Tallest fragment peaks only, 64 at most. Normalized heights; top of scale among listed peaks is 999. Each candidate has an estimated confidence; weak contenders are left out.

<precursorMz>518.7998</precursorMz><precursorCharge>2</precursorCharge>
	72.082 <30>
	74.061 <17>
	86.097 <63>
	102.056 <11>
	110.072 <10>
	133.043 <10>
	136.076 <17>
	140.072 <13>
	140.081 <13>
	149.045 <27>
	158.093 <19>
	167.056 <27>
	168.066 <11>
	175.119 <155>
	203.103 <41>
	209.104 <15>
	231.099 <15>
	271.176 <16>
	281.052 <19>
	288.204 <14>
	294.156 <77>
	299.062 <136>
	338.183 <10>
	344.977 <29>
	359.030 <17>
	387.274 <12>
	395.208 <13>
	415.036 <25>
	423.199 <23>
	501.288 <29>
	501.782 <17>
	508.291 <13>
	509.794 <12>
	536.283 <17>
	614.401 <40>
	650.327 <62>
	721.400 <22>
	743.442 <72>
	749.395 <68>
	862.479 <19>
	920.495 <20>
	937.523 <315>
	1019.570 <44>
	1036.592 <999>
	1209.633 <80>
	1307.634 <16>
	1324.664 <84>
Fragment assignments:
175.119  y1 +R
288.204  y2 +I
387.274  y3 +V
614.401  y5 +LN
743.442  y6 +E
937.523  y7 +H[Carbamidomethyl]
294.156  b2 +VH[Carbamidomethyl]
423.199  b3 +E
536.283  b4 +L
650.327  b5 +N
749.395  b6 +V
862.479  b7 +I
158.093  y1-NH3
271.176  y2-NH3
920.495  y7-NH3
395.208  a3
508.291  a4
721.400  a6
509.794  p-H2O++
1036.592  p
72.082  immonium V
86.097  immonium L/I
102.056  immonium E
110.072  immonium H
Proposed peptide: VH[Carbamidomethyl]ELNVIR (prob. 90%)
Mods: carbamidomethylation on H2
Elemental formula: C45H77N15O13
Calculated mass: 1035.5825 Da
Matched intensity: 75%
Observed mass: 1035.585 Da

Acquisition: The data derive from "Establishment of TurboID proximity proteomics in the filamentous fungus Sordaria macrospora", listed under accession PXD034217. Sampled organism(s): Sordaria macrospora. The sample: material: mycelium; medium: Sordaria Westergaard's medium with 50 nM biotin and 40 mg/L arginine; time: 4 days growth; treatment: biotin boost 10 µM, 30 min; extract: biotin affinity purification (Strep-Tactin). The protease used was trypsin. Acquisition was done on Q Exactive HF. Fragments with a clear isotope pattern were recalculated as singly charged ions.